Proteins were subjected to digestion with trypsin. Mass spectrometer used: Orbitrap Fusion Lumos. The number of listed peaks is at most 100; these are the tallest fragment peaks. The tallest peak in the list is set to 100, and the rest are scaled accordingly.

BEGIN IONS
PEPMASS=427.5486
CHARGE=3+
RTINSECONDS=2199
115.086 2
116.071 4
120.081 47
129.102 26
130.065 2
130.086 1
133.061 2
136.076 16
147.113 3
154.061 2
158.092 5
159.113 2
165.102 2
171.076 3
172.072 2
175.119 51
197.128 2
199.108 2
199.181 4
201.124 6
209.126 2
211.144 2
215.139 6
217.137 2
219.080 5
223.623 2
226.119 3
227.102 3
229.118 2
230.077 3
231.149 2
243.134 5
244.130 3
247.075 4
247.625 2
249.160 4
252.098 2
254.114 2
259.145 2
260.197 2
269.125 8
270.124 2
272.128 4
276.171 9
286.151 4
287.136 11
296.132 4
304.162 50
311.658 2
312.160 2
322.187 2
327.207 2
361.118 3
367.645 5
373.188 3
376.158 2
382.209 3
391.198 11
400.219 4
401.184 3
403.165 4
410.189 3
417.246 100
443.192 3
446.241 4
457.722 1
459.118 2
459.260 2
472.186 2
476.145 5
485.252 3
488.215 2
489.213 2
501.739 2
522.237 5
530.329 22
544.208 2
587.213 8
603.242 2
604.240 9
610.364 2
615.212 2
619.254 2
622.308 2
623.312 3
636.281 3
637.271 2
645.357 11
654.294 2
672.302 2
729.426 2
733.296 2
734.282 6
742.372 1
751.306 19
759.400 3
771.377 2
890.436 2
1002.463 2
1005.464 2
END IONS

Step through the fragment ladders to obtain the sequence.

The precursor, m/z 427.5486 with charge state 3+, has neutral mass 1279.624 Da.

y ladder, read from the C-terminal end, beginning with water plus a proton (19.018):
y1 175.119: +156.101 = R
y2 304.162: +129.043 = E
y3 417.246: +113.084 = L/I
y4 530.329: +113.083 = L/I
y5 645.357: +115.028 = D
y6 759.400: +114.043 = N
y7 890.436: +131.036 = M
y8 1005.464: +115.028 = D
Subtracting the last y ion from MH+: 275.17 = possibly F + K (order not shown)

b fragments, read from the N-terminus, starting with one proton (1.007):
b2 276.171: +275.164 = possibly F + K (order not shown)
b3 391.198: +115.027 = D
b4 522.237: +131.039 = M
b5 636.281: +114.044 = N
b6 751.306: +115.025 = D

Combined: (275.164 Da)DMNDLLER. These steps give only the mass of each gap. Any L could be I.

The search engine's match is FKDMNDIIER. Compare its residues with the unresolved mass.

Gap 275.164 -> FK (275.163)
Calculated mass 1279.623 Da; observed 1279.624 Da.

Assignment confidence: high
Identified fragments: imm F at 120.081, y1-NH3 at 158.092, y1 at 175.119, int(DI-CO) at 201.124, y3++ at 209.126, int(IE-CO) at 215.139, int(DM-CO) at 219.080, int(DI) at 229.118, int(ND) at 230.077, int(IE) at 243.134, int(KD) at 244.130, int(DM) at 247.075, b2-NH3 at 259.145, b2 at 276.171, y2-H2O at 286.151, y2-NH3 at 287.136, y2 at 304.162, int(DMN) at 361.118, b6-NH3++ at 367.645, b3-H2O at 373.188, b6++ at 376.158, b3 at 391.198, y3-NH3 at 400.219, y3 at 417.246, int(DMND) at 476.145, int(KDMN) at 489.213, b4 at 522.237, y4 at 530.329, b5-NH3 at 619.254, b5 at 636.281, y5 at 645.357, b6-H2O at 733.296, b6-NH3 at 734.282, y6-NH3 at 742.372, b6 at 751.306, y6 at 759.400, y7 at 890.436, y8 at 1005.464